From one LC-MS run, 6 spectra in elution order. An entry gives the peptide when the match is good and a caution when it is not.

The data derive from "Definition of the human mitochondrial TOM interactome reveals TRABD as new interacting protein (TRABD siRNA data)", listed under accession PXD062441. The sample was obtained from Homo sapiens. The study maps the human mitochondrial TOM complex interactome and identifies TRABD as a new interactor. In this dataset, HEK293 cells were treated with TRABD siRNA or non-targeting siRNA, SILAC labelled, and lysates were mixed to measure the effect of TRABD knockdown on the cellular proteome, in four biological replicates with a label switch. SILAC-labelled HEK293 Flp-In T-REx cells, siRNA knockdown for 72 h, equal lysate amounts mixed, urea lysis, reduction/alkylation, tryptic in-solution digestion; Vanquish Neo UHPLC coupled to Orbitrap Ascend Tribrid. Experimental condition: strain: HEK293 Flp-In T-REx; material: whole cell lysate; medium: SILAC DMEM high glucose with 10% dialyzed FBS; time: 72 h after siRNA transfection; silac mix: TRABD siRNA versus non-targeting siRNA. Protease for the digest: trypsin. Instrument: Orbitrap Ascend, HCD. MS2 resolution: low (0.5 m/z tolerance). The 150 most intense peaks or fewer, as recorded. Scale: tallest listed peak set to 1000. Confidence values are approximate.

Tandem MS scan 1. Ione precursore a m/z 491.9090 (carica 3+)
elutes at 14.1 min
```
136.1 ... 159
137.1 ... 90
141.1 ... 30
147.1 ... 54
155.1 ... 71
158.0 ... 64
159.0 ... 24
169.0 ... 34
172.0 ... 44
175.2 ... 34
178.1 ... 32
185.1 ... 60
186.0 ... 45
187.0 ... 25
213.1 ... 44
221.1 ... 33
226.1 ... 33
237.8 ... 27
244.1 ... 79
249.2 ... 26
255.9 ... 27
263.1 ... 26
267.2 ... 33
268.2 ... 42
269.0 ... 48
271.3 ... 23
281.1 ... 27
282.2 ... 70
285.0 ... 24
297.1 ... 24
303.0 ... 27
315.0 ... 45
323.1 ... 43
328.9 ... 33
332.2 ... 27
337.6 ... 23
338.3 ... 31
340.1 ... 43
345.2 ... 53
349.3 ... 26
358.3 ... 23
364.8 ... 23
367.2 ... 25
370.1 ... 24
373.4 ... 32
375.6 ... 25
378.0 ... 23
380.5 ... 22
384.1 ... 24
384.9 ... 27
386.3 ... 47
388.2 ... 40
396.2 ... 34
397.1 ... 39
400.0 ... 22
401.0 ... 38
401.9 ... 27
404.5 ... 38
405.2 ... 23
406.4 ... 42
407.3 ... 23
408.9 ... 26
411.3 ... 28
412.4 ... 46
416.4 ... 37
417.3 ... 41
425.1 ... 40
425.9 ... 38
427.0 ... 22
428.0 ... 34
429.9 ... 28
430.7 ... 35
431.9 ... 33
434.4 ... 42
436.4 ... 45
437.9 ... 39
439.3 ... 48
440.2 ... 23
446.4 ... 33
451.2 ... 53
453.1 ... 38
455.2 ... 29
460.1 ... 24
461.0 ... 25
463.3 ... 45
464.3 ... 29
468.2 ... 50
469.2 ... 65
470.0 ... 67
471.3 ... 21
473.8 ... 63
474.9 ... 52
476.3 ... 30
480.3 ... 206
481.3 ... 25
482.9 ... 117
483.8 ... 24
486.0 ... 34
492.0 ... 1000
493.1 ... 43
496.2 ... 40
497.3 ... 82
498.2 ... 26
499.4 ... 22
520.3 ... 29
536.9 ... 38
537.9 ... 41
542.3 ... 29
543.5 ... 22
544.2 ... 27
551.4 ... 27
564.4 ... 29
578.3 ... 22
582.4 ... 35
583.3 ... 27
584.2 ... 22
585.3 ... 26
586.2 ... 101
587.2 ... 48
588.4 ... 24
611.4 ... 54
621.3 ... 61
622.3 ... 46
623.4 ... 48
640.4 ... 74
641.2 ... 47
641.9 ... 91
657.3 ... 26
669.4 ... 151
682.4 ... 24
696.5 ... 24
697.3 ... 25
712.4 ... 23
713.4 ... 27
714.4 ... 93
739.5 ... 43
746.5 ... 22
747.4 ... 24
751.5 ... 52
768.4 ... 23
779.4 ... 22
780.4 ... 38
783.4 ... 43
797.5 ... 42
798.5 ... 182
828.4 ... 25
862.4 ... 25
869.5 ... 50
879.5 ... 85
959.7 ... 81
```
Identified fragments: 155.1 (y1), 175.2 (b2), 480.3 (y9^2), 497.3 (y5), 586.2 (y11^2), 611.4 (y6), 747.4 (y7), 862.4 (y8), 959.7 (y9)
Ranking:
#1 SSQPDPDK(+8)NPASSK(+8), probability 0.50

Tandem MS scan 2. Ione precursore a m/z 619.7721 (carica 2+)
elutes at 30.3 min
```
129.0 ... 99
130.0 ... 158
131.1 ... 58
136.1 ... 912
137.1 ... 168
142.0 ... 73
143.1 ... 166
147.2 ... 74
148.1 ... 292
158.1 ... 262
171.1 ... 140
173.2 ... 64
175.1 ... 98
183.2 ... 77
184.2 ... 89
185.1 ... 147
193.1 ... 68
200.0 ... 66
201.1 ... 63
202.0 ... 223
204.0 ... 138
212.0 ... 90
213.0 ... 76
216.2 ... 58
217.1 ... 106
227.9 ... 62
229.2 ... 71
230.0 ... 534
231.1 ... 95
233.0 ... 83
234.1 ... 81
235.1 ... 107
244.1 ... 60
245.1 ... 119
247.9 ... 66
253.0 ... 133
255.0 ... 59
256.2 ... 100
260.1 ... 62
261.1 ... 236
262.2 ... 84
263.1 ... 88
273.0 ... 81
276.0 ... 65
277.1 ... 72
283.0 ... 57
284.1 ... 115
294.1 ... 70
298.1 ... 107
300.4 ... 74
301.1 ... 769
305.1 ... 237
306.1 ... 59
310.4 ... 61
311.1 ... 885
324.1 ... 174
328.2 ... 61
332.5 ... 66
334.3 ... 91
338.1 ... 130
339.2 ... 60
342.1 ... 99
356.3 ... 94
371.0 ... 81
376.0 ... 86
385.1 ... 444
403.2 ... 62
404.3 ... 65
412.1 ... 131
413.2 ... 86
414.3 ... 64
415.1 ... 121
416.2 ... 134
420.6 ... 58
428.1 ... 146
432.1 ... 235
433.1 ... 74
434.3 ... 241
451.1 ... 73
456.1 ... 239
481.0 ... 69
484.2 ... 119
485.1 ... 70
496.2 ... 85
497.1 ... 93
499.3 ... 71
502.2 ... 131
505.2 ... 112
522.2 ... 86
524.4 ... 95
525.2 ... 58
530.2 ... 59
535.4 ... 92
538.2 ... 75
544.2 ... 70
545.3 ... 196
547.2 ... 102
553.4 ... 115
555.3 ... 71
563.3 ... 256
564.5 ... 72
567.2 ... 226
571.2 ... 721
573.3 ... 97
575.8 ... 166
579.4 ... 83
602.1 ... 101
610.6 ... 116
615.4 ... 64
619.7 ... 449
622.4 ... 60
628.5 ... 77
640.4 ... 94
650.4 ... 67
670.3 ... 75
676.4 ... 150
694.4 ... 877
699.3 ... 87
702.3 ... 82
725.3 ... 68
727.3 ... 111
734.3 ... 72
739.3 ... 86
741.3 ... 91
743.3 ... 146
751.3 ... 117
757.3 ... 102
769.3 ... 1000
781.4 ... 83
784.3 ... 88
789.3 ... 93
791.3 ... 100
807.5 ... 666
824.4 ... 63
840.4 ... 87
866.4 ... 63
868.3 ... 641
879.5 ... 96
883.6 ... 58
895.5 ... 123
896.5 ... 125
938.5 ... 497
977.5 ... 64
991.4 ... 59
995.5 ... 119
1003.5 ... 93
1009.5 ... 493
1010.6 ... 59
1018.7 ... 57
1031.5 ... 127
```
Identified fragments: 147.2 (y1), 202.0 (a2), 204.0 (y2), 230.0 (b2), 301.1 (b3), 305.1 (y3), 432.1 (b4), 433.1 (b4+i), 434.3 (y4), 545.3 (b5), 563.3 (y5), 564.5 (y5+i), 676.4 (b6), 694.4 (y6), 807.5 (y7), 938.5 (y8), 991.4 (y9-H2O), 1009.5 (y9), 1010.6 (y9+i)
Ranking:
#1 (cam)-GDAMIMEETGK, probability 0.65
#2 GD(cam)AMIMEETGK, probability 0.05
These differ only in where the modification sits.

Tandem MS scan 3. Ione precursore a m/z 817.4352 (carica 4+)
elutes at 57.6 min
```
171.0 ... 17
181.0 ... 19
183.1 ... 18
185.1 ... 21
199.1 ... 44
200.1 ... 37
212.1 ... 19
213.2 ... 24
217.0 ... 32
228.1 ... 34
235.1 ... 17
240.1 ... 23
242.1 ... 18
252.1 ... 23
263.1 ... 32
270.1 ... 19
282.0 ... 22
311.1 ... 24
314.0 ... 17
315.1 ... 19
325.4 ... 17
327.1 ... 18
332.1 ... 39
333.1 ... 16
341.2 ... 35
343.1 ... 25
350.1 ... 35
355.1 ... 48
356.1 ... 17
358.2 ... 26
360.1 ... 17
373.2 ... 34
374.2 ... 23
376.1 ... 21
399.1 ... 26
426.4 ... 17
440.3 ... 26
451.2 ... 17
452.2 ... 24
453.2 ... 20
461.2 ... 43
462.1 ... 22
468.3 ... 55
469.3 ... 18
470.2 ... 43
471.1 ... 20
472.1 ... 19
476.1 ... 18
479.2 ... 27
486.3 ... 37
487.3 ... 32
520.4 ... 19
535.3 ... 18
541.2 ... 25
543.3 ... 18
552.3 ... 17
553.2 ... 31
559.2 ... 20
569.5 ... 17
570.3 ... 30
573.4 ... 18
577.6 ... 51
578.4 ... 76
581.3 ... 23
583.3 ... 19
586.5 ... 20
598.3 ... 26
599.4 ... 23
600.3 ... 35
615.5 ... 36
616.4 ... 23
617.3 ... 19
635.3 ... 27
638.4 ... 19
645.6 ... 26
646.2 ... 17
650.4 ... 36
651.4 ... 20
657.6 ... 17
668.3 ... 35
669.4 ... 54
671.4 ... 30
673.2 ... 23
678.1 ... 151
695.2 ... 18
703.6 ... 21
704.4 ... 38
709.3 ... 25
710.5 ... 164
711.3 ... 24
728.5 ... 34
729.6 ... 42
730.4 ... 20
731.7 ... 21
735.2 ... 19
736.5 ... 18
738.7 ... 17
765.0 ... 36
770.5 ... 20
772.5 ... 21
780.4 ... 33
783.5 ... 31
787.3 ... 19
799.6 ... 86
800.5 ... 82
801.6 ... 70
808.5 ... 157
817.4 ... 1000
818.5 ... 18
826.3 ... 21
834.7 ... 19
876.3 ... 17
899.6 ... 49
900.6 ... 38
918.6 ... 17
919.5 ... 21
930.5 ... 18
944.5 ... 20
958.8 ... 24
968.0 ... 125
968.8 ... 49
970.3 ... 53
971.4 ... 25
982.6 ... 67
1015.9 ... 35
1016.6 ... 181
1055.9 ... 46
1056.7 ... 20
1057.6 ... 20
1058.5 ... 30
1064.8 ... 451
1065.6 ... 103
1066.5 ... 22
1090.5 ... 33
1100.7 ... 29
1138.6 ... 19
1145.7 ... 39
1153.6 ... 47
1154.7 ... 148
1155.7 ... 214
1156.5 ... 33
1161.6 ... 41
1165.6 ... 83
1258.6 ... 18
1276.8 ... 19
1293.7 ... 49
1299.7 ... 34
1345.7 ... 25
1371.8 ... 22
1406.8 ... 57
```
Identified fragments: 199.1 (b2-H2O), 217.0 (b2), 553.2 (y5), 598.3 (b7), 650.4 (y6), 669.4 (b8), 678.1 (y19^3), 710.5 (y20^3), 799.6 (b18-H2O^2), 808.5 (b18^2), 899.6 (b20-H2O^2), 968.0 (y18^2), 970.3 (y29^3), 982.6 (b21-H2O^2), 1016.6 (y19^2), 1064.8 (y20^2), 1138.6 (b13), 1165.6 (y22^2)
Ranking:
#1 ESAAPAAAPTAEAPPPSVVTR(+10)PEPQALPSPAIR(+10), probability 0.90
Calculated monoisotopic mass: 3265.7210 Da
Precursor mass error: -2.8 ppm
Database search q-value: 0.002
Organism: Homo sapiens
Order taken from the database: E1-S2, P5-A7, P9-A11, E12-A13, P16-V18, V19-L27, S29-R33

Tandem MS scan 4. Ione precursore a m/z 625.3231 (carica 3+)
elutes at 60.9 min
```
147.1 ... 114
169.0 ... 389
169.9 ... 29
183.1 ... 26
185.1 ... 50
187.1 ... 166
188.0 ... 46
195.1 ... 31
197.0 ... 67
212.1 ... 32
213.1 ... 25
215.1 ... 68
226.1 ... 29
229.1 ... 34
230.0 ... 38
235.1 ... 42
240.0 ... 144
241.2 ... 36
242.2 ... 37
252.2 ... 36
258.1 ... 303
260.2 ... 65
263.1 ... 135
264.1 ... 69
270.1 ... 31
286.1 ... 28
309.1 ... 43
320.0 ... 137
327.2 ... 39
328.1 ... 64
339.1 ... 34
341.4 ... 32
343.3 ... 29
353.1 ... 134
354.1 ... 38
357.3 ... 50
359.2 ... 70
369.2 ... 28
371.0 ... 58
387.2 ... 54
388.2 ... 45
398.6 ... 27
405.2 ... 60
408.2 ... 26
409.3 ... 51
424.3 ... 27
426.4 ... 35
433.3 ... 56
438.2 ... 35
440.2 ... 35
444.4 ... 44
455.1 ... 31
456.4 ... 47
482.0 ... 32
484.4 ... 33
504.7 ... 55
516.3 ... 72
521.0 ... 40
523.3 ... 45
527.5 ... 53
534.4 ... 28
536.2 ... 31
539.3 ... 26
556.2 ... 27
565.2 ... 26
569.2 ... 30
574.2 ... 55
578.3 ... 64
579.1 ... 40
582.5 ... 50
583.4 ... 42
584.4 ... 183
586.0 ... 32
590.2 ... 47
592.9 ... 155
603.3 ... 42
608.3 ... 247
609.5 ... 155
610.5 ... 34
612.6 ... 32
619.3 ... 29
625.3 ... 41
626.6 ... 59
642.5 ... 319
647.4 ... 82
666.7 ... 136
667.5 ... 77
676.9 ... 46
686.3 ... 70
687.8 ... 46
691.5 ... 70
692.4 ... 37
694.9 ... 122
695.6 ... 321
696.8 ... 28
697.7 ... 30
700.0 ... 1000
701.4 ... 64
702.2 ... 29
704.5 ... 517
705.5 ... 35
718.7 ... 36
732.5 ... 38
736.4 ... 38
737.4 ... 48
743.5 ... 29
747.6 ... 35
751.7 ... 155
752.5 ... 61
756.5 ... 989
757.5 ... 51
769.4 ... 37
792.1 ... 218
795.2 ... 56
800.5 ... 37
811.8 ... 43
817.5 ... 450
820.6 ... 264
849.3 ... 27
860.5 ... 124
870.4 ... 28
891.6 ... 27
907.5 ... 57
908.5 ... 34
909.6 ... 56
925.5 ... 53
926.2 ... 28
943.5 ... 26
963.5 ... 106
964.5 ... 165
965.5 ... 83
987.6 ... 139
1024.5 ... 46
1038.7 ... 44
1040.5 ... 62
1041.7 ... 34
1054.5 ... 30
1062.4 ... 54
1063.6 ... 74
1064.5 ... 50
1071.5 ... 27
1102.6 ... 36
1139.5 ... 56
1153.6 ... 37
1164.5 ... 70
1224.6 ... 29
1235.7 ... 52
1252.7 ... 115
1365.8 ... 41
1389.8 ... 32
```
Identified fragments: 185.1 (b2), 320.0 (b6^2), 353.1 (y6^2), 608.3 (y11-H2O^2), 695.6 (y12^2), 737.4 (b7), 751.7 (y13^2), 792.1 (b15^2), 907.5 (b9), 908.5 (b9+i), 964.5 (y8), 965.5 (y8+i), 1063.6 (y9), 1064.5 (y9+i), 1389.8 (y12)
Ranking:
#1 PSSPLRVAVVC(cam)SSNQNR selected as M+3, probability 0.55

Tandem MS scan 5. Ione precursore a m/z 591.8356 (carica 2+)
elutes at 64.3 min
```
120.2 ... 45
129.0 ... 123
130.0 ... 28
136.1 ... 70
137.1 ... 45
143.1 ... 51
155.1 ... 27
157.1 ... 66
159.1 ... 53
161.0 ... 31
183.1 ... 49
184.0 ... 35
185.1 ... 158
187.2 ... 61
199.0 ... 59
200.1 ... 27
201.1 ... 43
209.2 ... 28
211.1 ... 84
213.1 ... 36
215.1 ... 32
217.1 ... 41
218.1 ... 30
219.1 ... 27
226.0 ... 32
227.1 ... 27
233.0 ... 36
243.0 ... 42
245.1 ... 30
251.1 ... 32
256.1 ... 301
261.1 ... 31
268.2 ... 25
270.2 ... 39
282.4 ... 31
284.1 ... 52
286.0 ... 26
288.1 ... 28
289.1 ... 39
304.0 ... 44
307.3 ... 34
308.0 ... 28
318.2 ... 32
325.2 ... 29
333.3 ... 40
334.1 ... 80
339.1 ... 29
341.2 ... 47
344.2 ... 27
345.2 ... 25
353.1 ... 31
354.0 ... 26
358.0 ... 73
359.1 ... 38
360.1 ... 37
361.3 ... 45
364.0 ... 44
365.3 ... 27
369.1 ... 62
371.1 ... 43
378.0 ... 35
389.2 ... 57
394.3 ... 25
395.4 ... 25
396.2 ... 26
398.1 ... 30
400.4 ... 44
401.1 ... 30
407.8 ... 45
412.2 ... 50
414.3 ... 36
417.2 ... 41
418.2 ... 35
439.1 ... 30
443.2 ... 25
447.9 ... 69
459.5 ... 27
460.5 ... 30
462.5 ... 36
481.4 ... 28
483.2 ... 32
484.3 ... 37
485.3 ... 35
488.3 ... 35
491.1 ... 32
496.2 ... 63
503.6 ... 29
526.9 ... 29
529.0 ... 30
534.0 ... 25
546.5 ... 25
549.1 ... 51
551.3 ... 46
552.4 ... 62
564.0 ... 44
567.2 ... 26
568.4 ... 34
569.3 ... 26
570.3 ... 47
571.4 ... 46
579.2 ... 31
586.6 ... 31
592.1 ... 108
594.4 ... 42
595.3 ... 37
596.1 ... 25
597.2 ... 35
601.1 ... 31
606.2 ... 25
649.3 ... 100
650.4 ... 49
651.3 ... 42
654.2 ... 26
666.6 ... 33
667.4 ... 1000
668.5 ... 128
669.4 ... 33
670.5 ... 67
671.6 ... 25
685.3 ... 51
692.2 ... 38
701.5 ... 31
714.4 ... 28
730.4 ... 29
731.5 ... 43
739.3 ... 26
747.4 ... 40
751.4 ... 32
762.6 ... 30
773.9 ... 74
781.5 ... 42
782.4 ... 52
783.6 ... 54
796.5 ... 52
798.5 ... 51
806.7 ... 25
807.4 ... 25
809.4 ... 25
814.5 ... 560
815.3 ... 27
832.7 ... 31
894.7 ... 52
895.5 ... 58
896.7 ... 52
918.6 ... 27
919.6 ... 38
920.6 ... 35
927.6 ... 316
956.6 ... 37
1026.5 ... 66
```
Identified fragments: 120.2 (immonium F), 129.0 (a2), 157.1 (b2), 159.1 (immonium W), 185.1 (y1), 256.1 (y2 or b3), 334.1 (y5^2), 341.2 (a4), 570.3 (y4), 649.3 (y5-H2O), 650.4 (y5-H2O+i), 667.4 (y5), 668.5 (y5+i), 781.5 (b7-H2O), 814.5 (y6), 815.3 (y6+i), 927.6 (y7)
Ranking:
#1 GVVLFPWQAR(+10), probability 0.99
Calculated monoisotopic mass: 1181.6585 Da
Precursor mass error: -1.6 ppm
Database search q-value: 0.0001
Organism: Homo sapiens
Order taken from the database: G1-V2, W7-A9

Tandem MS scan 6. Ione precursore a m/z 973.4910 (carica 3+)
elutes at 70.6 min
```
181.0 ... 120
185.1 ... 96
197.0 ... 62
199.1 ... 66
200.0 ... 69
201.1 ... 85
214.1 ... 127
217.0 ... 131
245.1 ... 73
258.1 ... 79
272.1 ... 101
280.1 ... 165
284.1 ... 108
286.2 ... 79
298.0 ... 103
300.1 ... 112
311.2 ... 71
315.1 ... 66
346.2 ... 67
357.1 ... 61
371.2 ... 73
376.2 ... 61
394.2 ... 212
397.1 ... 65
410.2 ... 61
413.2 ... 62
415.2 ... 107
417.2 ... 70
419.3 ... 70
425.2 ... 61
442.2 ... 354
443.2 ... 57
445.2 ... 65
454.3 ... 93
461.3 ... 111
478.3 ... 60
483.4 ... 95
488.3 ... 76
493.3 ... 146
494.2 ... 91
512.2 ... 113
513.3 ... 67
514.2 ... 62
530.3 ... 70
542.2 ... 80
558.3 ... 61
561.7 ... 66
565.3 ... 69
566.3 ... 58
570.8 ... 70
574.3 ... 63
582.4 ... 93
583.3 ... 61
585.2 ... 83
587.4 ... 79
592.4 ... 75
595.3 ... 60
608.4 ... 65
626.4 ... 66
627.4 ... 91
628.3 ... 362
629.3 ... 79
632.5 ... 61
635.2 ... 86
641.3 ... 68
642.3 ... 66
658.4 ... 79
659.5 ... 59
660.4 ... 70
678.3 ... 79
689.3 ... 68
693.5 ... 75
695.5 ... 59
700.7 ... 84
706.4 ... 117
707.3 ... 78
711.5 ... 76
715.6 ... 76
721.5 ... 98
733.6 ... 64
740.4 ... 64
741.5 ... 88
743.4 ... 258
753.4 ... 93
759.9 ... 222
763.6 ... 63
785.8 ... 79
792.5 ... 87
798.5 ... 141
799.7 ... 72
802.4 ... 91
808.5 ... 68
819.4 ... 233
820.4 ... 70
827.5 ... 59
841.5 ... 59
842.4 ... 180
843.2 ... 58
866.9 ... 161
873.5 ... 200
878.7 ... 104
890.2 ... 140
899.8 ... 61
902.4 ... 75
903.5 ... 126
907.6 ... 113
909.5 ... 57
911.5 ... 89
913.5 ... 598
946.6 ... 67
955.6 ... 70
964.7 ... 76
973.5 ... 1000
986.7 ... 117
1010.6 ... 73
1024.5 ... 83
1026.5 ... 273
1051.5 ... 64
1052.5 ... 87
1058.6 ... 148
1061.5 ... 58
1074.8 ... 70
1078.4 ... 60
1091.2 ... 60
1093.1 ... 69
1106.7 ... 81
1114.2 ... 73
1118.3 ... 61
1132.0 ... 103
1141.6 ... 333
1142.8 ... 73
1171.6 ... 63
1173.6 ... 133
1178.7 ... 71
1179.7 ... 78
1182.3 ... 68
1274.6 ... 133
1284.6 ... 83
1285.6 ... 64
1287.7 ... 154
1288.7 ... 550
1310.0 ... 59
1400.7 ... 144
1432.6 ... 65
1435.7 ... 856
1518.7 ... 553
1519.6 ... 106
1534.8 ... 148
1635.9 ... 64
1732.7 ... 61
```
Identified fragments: 199.1 (y3^2), 284.1 (y2), 286.2 (b3), 410.2 (b8^2), 415.2 (b4), 454.3 (y4), 512.2 (b5), 565.3 (y5-H2O), 706.4 (b7), 740.4 (b15-H2O^2), 759.9 (y13^2), 798.5 (y7), 799.7 (y7+i), 819.4 (b8), 820.4 (b8+i), 873.5 (y15^2 or b17^2), 911.5 (y8), 1058.6 (y9), 1173.6 (y10 or b12), 1274.6 (y11), 1287.7 (b13), 1400.7 (b14), 1518.7 (y13), 1519.6 (y13+i)
Ranking:
#1 DGIEPGHIPGTVNIPFTDFLSQEGLEK(+8), probability 0.99
Calculated monoisotopic mass: 2917.4589 Da
Precursor mass error: -2.6 ppm
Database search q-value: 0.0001
Organism: Homo sapiens
Order taken from the database: D1-I3, G6-H7, P9-N13, P15-F16, T17-D18, S21-E23, E26-K27